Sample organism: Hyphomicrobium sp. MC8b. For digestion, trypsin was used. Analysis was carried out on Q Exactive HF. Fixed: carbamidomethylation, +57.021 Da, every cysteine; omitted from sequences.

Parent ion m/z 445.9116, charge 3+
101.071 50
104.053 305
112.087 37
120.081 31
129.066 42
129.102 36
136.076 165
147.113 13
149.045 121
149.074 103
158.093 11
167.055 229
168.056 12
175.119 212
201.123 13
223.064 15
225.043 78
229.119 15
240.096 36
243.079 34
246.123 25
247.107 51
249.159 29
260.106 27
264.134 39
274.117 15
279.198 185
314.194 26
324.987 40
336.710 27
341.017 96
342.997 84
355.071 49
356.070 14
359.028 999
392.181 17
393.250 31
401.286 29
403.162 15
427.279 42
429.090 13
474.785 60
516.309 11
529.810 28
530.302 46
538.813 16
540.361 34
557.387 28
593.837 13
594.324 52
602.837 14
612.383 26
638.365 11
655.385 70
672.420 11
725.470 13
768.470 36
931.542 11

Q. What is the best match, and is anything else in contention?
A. MQQYLDLLRR - 99%

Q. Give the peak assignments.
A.
175.119: y1
557.387: y4
279.198: y4^2
672.420: y5
336.710: y5^2
393.250: y6^2
474.785: y7^2
538.813: y8^2
602.837: y9^2
260.106: b2
158.093: y1-NH3
314.194: y2-NH3
427.279: y3-NH3
540.361: y4-NH3
655.385: y5-NH3
768.470: y6-NH3
931.542: y7-NH3
529.810: y8-H2O^2
530.302: y8-NH3^2
593.837: y9-H2O^2
594.324: y9-NH3^2
243.079: b2-NH3
392.181: internal YLD
101.071: immonium Q
104.053: immonium M
112.087: immonium R-NH3
136.076: immonium Y

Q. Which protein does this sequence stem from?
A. Thymidylate synthase (thyA, A0A1I7NPR2, Hyphomicrobium facile), residues 1 to 10; the same sequence is also encoded elsewhere (other genes: 1).

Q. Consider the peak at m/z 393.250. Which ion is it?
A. Peak at m/z 393.250, assigned y6^2: the last 6 residues (LDLLRR), charge 2+.